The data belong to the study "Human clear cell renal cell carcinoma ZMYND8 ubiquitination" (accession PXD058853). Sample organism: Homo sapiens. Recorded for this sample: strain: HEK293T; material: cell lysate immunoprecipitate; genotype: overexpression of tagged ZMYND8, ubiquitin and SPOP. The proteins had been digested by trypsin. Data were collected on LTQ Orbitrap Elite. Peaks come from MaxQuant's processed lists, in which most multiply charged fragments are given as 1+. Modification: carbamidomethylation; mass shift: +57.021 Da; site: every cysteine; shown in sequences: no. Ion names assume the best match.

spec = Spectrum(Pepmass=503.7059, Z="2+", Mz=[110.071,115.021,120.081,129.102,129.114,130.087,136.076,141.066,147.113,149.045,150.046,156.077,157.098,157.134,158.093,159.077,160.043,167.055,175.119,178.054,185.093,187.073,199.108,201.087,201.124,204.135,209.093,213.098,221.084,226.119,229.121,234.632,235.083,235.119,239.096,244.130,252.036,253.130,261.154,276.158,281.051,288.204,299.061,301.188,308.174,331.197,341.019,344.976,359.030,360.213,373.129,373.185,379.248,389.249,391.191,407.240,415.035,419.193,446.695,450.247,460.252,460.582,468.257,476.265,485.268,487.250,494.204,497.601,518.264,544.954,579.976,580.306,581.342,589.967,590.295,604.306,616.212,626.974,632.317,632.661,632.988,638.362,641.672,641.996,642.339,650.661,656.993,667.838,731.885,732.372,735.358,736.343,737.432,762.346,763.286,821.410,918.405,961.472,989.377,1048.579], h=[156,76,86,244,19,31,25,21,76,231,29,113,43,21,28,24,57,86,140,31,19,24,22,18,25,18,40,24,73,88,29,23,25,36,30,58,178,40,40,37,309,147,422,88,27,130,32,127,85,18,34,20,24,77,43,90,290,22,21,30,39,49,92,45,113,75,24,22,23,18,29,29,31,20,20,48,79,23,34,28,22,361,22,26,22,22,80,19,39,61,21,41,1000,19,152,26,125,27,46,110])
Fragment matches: 156.077 is y1 +H | 213.098 is y2 +G | 373.129 is y3 +C | 616.212 is y5 +NE | 763.286 is y6 +F | 244.130 is b2 +DK | 391.191 is b3 +F | 226.119 is b2-H2O | 373.185 is b3-H2O | 110.071 is imm(H) | 120.081 is imm(F)
Best candidate: DKFNECGH [tentative, 40%]
Precursor neutral mass: 1005.397 Da